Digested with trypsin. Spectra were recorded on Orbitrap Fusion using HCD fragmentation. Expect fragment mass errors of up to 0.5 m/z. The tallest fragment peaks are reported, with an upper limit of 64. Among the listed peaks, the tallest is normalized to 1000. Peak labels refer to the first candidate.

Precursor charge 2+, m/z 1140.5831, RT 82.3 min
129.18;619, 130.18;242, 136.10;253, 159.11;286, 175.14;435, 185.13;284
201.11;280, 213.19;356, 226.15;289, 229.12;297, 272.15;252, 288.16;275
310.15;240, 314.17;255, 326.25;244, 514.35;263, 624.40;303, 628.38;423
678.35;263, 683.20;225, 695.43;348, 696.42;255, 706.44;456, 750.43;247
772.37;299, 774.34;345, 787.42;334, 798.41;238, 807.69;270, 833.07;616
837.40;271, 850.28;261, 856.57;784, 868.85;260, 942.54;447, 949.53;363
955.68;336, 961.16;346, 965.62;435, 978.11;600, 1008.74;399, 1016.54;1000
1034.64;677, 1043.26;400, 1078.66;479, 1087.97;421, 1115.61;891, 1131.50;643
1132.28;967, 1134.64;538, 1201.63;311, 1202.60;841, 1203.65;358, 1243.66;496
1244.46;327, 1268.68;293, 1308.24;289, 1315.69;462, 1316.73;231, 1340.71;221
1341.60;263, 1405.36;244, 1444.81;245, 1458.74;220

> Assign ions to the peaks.
175.14 = y1, 772.37 = y6, 1115.61 = y9, 1202.60 = y10, 1315.69 = y11, 856.57 = y14++, 942.54 = y16++, 978.11 = y17++, 1034.64 = y18++, 213.19 = b2, 326.25 = b3, 706.44 = b7, 837.40 = b8, 965.62 = b9, 1078.66 = b10, 229.12 = y2-NH3, 185.13 = a2, 678.35 = a7, 1131.50 = precursor-H2O++, 136.10 = imm. Y, 1203.65 = y10 iso1, 1316.73 = y11 iso1

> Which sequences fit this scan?
  IVLAGDHMQLSPFVYSEFAR (confident)